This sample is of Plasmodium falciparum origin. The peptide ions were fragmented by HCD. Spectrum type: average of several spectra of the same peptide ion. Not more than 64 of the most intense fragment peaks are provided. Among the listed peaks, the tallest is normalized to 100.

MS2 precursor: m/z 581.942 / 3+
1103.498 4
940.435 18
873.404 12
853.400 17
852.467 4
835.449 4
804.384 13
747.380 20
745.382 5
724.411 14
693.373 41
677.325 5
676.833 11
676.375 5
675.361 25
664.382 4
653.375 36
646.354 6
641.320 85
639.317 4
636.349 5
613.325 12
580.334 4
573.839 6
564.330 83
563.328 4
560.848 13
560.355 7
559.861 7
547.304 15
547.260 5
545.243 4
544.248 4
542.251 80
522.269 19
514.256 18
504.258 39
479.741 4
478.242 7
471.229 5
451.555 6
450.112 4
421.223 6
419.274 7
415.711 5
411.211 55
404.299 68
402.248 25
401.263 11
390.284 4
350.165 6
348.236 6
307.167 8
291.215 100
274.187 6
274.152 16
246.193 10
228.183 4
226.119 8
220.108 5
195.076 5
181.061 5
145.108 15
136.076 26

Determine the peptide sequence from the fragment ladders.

Precursor m/z 581.942 at 3+ works out to 1742.804 Da neutral mass.

y series | from C-terminus | start H2O + H+ (19.018):
y1 291.215: +272.197 = K(+144.10)
y2 404.299: +113.084 = L/I
y(n) 564.330: +160.031 = a gap consistent with C + G
y(n) 693.373: +129.043 = E
y(n) 853.400: +160.027 = a gap consistent with C + G
y(n) 940.435: +87.035 = S
y(n) 1103.498: +163.063 = Y
Step from the final y ion to the whole peptide (MH+): 640.31 = unidentified residues

b series, reading in from the N-terminus, initial value a proton (1.007):
b1 274.152: +273.145 = E with the terminal +144.10
b2 411.211: +137.059 = H
b3 542.251: +131.040 = M
b4 641.320: +99.069 = V
b5 804.384: +163.064 = Y

That gives (+144.10)-EHMVYS{160.027}E{160.031}LK(+144.10); these steps do not settle the rest. Each L may be isoleucine.

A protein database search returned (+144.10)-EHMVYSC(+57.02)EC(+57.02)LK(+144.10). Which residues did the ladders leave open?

160.027 = C(+57.02) (calculated 160.031)
160.031 = C(+57.02) (calculated 160.031)
Calculated mass 1742.803 Da; observed 1742.804 Da.

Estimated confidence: 0.99
Peak identities: 291.215 (y1 +K(+144.10)); 404.299 (y2 +L); 564.330 (y3 +C(+57.02)); 693.373 (y4 +E); 853.400 (y5 +C(+57.02)); 940.435 (y6 +S); 1103.498 (y7 +Y); 274.152 (b1 +(+144.10)-E); 411.211 (b2 +H); 542.251 (b3 +M); 641.320 (b4 +V); 804.384 (b5 +Y); 274.187 (y1-NH3); 547.304 (y3-NH3); 675.361 (y4-H2O); 873.404 (b6-H2O); 514.256 (a3); 613.325 (a4); 350.165 (int VYS); 450.112 (int C(+57.02)EC(+57.02)); 136.076 (imm(Y)); 145.108 (cleaved tag); 676.375 (y4-H2O isotope)